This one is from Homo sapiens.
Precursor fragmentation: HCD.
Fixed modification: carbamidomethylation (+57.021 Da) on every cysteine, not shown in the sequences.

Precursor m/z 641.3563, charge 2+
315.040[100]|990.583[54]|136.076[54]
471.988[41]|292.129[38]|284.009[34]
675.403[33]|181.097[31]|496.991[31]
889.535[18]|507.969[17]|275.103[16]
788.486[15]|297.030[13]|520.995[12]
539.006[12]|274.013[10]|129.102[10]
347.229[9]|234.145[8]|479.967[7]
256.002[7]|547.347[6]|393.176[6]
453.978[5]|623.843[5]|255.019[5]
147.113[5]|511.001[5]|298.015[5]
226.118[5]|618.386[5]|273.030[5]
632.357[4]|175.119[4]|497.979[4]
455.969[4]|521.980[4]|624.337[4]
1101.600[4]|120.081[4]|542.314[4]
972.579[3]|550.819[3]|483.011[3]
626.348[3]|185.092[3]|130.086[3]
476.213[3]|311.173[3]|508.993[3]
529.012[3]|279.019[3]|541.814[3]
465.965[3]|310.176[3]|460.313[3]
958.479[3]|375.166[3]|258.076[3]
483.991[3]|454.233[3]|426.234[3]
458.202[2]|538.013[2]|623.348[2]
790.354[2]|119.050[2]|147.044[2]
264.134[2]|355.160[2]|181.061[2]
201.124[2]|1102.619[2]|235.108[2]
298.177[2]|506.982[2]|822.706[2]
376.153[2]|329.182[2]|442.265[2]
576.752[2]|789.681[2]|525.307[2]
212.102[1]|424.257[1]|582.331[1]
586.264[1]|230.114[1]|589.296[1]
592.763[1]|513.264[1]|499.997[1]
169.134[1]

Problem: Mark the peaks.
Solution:
147.113 → y1 +K
234.145 → y2 +S
347.229 → y3 +L
460.313 → y4 +I
547.347 → y5 +S
618.386 → y6 +A
675.403 → y7 +G
788.486 → y8 +L
889.535 → y9 +T
990.583 → y10 +T
292.129 → b2 +YQ
393.176 → b3 +T
129.102 → y1-H2O
130.086 → y1-NH3
972.579 → y10-H2O
550.819 → y11-H2O^2
275.103 → b2-NH3
375.166 → b3-H2O
376.153 → b3-NH3
476.213 → b4-H2O
589.296 → b5-H2O
264.134 → a2
632.357 → parent-H2O^2
329.182 → LGAS internal
136.076 → Y immonium

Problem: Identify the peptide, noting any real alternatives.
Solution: YQTTLGASILSK
Estimated probability: 99%